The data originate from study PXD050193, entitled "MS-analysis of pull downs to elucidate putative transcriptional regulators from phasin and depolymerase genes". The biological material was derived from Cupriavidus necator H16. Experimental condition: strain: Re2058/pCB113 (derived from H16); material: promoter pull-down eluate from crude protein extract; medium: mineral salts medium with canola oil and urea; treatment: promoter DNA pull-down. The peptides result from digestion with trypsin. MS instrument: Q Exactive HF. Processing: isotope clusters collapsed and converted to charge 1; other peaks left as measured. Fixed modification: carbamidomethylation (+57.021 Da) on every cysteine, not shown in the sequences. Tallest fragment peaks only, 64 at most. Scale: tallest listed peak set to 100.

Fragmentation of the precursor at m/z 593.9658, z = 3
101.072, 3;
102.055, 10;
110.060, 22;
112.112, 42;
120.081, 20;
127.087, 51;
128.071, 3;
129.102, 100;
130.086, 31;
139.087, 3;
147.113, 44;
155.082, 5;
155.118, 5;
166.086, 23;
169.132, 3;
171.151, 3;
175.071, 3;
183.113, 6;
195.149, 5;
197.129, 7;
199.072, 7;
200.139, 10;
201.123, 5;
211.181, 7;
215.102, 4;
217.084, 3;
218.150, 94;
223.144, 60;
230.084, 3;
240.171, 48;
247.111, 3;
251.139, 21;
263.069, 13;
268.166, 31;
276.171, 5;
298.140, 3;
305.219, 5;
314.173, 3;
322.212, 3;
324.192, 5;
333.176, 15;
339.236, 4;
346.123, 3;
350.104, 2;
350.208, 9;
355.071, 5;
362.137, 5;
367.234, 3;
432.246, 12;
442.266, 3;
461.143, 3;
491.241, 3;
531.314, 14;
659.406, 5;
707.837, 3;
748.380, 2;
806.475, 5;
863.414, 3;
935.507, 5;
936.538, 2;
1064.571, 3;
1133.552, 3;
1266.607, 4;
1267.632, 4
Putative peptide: [Delta:H(2)C(2)]-QLVM[Oxidation]DSEEFKVVDAK (likely)
Precursor neutral mass: 1778.876 Da
Fragment matches: 101.07 [imm. Q], 102.06 [imm. E], 120.08 [imm. F], 127.09 [a1], 129.10 [y1-H2O], 130.09 [y1-NH3], 147.11 [y1], 155.08 [b1], 199.07 [internal SE-H2O], 200.14 [y2-H2O], 201.12 [y2-NH3], 215.10 [internal VD], 217.08 [internal SE], 218.15 [y2], 240.17 [a2], 247.11 [internal VM[Oxidation]], 251.14 [b2-NH3], 263.07 [internal M[Oxidation]D], 268.17 [b2], 276.17 [internal FK], 314.17 [internal VVD], 333.18 [y3], 339.24 [a3], 346.12 [internal SEE], 350.10 [internal M[Oxidation]DS], 350.21 [b3-NH3], 362.14 [internal VM[Oxidation]D], 367.23 [b3], 432.25 [y4], 442.27 [internal KVVD], 531.31 [y5], 659.41 [y6], 806.48 [y7], 935.51 [y8], 1064.57 [y9], 1266.61 [y11]